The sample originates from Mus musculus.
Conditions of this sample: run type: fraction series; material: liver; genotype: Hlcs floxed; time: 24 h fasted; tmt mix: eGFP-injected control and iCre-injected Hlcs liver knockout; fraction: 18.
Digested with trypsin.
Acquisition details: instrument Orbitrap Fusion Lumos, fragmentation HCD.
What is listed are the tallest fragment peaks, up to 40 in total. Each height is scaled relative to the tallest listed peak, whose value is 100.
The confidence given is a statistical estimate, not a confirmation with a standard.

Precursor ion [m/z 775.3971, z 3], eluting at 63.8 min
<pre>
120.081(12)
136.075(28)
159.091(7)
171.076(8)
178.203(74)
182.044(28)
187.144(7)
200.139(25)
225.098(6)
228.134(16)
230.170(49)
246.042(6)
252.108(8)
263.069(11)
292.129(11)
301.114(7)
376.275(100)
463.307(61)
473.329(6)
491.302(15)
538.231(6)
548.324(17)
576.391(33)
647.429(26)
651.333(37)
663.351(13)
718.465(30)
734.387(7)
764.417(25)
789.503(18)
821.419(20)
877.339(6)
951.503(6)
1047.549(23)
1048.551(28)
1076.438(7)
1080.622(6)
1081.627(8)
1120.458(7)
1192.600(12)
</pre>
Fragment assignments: imm(Y) = 136.075 | a2 = 200.139 | b2 = 228.134 | intact tag = 230.170 | int. YQ = 292.129 | int. NAD = 301.114 | y1 = 376.275 | y2 = 463.307 | y3 = 576.391 | y4 = 647.429 | y5 = 718.465 | y6 = 789.503 | y8 = 1080.622 | y8 iso1 = 1081.627
Potential peptides:
1) NINADEAAAM[+15.9949]GAVYQAAALSK[+229.1629] (probable, 90%)
Modifications: oxidation on M10 and a TMT 6/10/11-plex tag on K21; Elemental formula: C96[13C]4H163N26[15N]O34S; Mass error: +0.6 ppm; Matched intensity: 51%; Bond coverage: 8 of 20; Source protein: Hypoxia up-regulated protein 1 (Hyou1, Q9JKR6); Measured neutral mass: 2323.169 Da